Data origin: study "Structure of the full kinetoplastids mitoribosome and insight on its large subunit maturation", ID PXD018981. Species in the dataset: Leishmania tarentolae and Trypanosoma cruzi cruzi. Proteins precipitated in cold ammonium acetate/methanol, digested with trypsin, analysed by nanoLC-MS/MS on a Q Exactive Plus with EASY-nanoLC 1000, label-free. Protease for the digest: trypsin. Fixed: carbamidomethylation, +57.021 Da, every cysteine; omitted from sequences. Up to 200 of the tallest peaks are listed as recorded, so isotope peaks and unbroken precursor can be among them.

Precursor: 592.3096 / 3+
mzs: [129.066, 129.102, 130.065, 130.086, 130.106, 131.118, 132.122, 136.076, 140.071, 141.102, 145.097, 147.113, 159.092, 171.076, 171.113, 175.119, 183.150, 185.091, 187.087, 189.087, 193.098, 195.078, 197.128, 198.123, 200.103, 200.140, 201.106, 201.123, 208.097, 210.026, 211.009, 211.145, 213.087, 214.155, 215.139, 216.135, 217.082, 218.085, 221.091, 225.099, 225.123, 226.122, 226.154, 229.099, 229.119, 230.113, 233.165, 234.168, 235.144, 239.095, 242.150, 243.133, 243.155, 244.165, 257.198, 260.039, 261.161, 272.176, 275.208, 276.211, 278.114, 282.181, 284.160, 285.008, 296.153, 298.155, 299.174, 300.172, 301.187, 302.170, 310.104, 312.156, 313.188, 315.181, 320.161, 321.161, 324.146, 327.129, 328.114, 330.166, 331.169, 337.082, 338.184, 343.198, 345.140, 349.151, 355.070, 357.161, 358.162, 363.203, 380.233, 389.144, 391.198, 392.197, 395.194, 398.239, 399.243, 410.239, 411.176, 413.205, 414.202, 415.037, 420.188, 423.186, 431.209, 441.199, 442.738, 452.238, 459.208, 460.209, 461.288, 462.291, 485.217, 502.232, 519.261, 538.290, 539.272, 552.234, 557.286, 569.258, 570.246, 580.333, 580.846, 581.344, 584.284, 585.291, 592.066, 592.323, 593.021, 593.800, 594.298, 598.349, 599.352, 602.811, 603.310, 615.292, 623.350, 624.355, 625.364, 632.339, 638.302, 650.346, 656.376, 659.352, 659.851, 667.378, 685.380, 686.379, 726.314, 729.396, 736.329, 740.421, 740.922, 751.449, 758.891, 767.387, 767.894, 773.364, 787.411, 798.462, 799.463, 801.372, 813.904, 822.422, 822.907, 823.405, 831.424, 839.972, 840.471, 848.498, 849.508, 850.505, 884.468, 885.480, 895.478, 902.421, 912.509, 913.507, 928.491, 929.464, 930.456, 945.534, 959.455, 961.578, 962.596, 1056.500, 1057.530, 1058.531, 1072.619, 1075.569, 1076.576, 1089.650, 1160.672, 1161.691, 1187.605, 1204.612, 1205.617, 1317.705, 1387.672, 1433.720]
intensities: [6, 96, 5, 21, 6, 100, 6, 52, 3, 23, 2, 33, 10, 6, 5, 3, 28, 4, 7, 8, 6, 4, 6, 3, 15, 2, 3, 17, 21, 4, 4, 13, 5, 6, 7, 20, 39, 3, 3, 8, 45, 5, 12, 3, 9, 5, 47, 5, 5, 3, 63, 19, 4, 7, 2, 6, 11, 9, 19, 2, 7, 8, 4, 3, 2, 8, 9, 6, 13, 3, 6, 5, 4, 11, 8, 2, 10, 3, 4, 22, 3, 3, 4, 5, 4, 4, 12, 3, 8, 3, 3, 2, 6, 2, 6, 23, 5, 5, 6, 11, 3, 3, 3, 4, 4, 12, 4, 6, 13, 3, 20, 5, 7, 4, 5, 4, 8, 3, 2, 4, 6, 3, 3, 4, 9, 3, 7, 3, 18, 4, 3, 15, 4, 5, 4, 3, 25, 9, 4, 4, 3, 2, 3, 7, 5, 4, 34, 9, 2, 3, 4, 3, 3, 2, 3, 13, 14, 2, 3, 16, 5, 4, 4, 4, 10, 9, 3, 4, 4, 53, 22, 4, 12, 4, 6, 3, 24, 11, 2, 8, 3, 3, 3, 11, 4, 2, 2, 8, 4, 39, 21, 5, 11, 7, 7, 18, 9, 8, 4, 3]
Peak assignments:
y1 147.113
y2 275.208
y3 461.288
y4 598.349
y5 685.380
y6 798.462
y7 912.509
y8 1075.569
y8^2+ 538.290
y9 1204.612
y9^2+ 602.811
y10 1317.705
y10^2+ 659.352
y12^2+ 767.387
y13^2+ 831.424
b2 242.150
b3 343.198
y1-H2O 129.102
y1-NH3 130.086
y2-H2O 257.198
y4-H2O 580.333
y7-NH3 895.478
y10-H2O^2+ 650.346
y13-NH3^2+ 822.907
b2-NH3 225.123
b4-NH3 441.199
b8-H2O 959.455
a2 214.155
int TDL-H2O 312.156
int QTD-H2O 327.129
int TDL 330.166
int LSH 338.184
int QTD 345.140
int DLE 358.162
int YNL 391.198
int SHW 411.176
int HWK 452.238
int TDLE 459.208
int SHWK 539.272
Y immonium 136.076
W immonium 159.092
y1-H2O isotope 130.106
b2 isotope 243.155
y2 isotope 276.211
int TDL isotope 331.169
int YNL isotope 392.197
int TDLE isotope 460.209
y3 isotope 462.291
y4 isotope 599.352
y9^2+ isotope 603.310
y10^2+ isotope 659.851
y5 isotope 686.379
y12^2+ isotope 767.894
y6 isotope 799.463
y13-NH3^2+ isotope 823.405
y7 isotope 913.507
y8 isotope 1076.576
y9 isotope 1205.617
Rank 1: LQTDLEYNLSHWKK (near certain)
Modifications: none
Formula: C81H123N21O24
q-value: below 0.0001
From protein: Large ribosomal subunit protein mL43 (LtaPh_3120200, A0A640KQ43)
Precursor neutral mass: 1773.907 Da
Order taken from the database: none
Another precursor seems to contribute: LFSKPIAQGYVAQLPKPQPGPK/4 at m/z 591.84, with y2 244.165, b2 261.161, y3 301.187, y4 398.239, y6 623.350, y7 751.449, y8 848.498, y9 961.578, y10 1089.650